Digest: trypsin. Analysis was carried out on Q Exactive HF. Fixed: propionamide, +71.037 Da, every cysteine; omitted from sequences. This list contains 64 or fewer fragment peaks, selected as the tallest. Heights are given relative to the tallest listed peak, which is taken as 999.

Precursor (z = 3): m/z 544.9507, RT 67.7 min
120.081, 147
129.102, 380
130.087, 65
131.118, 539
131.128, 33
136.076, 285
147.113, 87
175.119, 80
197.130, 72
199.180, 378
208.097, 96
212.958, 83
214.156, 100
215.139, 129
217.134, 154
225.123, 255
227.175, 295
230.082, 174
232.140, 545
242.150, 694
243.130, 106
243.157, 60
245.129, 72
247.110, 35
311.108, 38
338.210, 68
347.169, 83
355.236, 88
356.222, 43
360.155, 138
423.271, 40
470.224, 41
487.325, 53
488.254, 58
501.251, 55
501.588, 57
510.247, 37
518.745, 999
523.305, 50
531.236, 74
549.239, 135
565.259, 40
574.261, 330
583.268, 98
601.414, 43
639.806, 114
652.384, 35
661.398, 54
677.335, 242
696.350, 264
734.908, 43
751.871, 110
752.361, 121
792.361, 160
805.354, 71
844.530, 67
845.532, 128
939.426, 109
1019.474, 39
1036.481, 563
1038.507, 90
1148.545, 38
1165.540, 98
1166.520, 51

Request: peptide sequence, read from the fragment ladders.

The precursor, m/z 544.9507 with charge state 3+, has neutral mass 1631.830 Da.

y series, reading in from the C-terminus, initial value water plus a proton (19.018):
y1 175.119: +156.101 = R
y2 232.140: +57.021 = G
y3 347.169: +115.029 = D
y? 549.239: +202.070 = a gap, perhaps A + M, or D + S
y? 677.335: +128.096 = K
y? 792.361: +115.026 = D
y? 939.426: +147.065 = F
y? 1036.481: +97.055 = P
y? 1165.540: +129.059 = E
From the last y ion up to MH+: 467.30 = residues not identified by this step

b ladder as read from the N-terminus, with a proton (1.007) as the base:
b2 242.150: +241.143 = a gap, perhaps L/I + Q
b3 355.236: +113.086 = L/I

From b 355.236, y 1165.540 and the neutral mass: 113.07 = L/I

Together the steps give [241.143]LLEPFDK[202.070]DGR, with each open stretch written as its mass. L = Leu or Ile.

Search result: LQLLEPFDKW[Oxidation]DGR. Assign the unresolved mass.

- LQ: calculated 241.143, observed 241.143
- W[Oxidation]: calculated 202.074, observed 202.070
Its calculated mass is 1631.831 Da, and the precursor gives 1631.830.

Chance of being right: 90%
Fragment ions: 175.119 y1, 232.140 y2, 347.169 y3, 549.239 y4, 677.335 y5, 792.361 y6, 939.426 y7, 470.224 y7++, 1036.481 y8, 518.745 y8++, 1165.540 y9, 583.268 y9++, 639.806 y10++, 696.350 y11++, 242.150 b2, 355.236 b3, 531.236 y4-H2O, 1019.474 y8-NH3, 574.261 y9-H2O++, 751.871 y12-NH3++, 225.123 b2-NH3, 338.210 b3-NH3, 214.156 a2, 199.180 internal-LL-CO, 217.134 internal-PF-CO, 227.175 internal-LL, 245.129 internal-PF, 360.155 internal-PFD, 805.354 internal-PFDKW[Oxidation]D, 120.081 immonium F